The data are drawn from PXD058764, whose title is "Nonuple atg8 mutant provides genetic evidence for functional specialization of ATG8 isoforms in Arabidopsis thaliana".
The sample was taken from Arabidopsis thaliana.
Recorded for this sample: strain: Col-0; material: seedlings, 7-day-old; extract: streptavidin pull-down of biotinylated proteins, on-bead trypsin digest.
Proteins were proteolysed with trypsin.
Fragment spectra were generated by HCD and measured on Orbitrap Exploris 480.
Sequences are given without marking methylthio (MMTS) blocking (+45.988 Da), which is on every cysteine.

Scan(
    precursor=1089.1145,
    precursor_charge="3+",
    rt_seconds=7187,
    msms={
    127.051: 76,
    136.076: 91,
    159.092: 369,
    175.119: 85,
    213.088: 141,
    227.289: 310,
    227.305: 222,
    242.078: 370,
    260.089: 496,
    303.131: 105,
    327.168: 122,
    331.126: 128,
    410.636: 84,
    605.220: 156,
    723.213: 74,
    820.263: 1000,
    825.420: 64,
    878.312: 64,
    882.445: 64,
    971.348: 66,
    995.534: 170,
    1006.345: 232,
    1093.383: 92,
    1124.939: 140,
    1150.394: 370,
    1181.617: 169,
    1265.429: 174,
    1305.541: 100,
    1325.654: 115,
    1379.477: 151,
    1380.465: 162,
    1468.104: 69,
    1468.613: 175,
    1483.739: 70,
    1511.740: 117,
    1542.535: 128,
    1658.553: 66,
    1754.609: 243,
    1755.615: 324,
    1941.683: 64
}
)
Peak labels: 820.263 -> y6 | 260.089 -> b3 | 242.078 -> b3-H2O | 1150.394 -> y9 | 159.092 -> imm(W) | 1755.615 -> y14 isotope | 1754.609 -> y14 | 1006.345 -> y7 | 1468.613 -> y24 2+ isotope | 1265.429 -> y10 | 605.220 -> internal PDYND | 1379.477 -> y11 | 213.088 -> internal PD | 1542.535 -> y12 | 331.126 -> b4 | 327.168 -> internal PTQ | 1511.740 -> b14 | 1325.654 -> b13 | 303.131 -> a4 | 1093.383 -> y8 | 136.076 -> imm(Y) | 175.119 -> y1 | 410.636 -> y6 2+ | 127.051 -> b2-H2O | 723.213 -> y5 | 1483.739 -> a14 | 1468.104 -> y24 2+
Peptide: GSDAPTQFTIHGLWPDYNDGSWPSCCYR
Match confidence: 0.90
Elemental formula: C143H197N37O44S4; Calculated mass: 3264.3198 Da; Matched intensity: 77%; Order taken from the database: G1-D3, P5-L13, P15-D16, S24-Y27